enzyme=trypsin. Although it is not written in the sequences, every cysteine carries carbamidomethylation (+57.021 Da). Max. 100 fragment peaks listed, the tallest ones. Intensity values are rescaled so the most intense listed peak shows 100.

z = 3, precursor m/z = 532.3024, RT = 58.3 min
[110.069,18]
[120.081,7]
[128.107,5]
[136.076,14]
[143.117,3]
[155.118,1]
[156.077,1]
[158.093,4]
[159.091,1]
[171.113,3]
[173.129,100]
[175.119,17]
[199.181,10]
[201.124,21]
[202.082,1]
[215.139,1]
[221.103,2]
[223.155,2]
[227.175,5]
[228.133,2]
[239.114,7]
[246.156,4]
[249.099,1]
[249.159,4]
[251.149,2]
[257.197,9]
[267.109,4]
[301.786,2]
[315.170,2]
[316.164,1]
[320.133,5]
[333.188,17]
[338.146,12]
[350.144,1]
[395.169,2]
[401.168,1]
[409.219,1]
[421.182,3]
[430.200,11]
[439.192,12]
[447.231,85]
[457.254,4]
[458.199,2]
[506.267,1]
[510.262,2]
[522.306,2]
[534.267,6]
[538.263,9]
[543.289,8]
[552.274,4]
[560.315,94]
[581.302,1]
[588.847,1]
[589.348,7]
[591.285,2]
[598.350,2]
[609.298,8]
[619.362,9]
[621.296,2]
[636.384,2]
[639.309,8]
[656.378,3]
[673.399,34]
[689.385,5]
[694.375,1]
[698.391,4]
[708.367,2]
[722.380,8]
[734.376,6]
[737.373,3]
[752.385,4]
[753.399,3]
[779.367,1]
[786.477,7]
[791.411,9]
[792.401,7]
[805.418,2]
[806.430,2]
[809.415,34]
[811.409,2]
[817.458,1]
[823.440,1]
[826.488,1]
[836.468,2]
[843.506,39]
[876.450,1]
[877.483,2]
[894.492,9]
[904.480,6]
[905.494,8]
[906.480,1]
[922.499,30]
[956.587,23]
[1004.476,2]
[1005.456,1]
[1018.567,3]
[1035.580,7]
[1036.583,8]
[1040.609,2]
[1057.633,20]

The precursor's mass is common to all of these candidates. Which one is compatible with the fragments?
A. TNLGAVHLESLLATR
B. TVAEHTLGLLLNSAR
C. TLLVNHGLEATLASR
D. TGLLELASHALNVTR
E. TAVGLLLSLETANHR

Best fit: B
Matched b and y ions by option: 1 for A, 16 for B, 3 for C, 3 for D and 1 for E.

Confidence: 0.99
What each peak is: 143.117 int(VA-CO); 158.093 y1-NH3; 171.113 int(VA); 173.129 a2; 175.119 y1; 199.181 int(LL-CO); 201.124 b2; 202.082 int(NS); 215.139 int(TL); 221.103 int(HT-H2O); 227.175 int(LL); 228.133 int(LN); 239.114 int(HT); 246.156 y2; 249.099 int(EH-H2O); 267.109 int(EH); 316.164 y3-NH3; 320.133 int(AEH-H2O); 333.188 y3; 338.146 int(AEH); 409.219 int(HTLG); 430.200 y4-NH3; 439.192 int(AEHT); 447.231 y4; 538.263 b5; 543.289 y5-NH3; 560.315 y5; 588.847 y11-H2O(2+); 621.296 b6-H2O; 639.309 b6; 656.378 y6-NH3; 673.399 y6; 689.385 y13-NH3(2+); 734.376 b7-H2O; 786.477 y7; 791.411 b8-H2O; 809.415 b8; 843.506 y8; 904.480 b9-H2O; 922.499 b9; 956.587 y9; 1035.580 b10; 1036.583 b10 iso1; 1040.609 y10-NH3; 1057.633 y10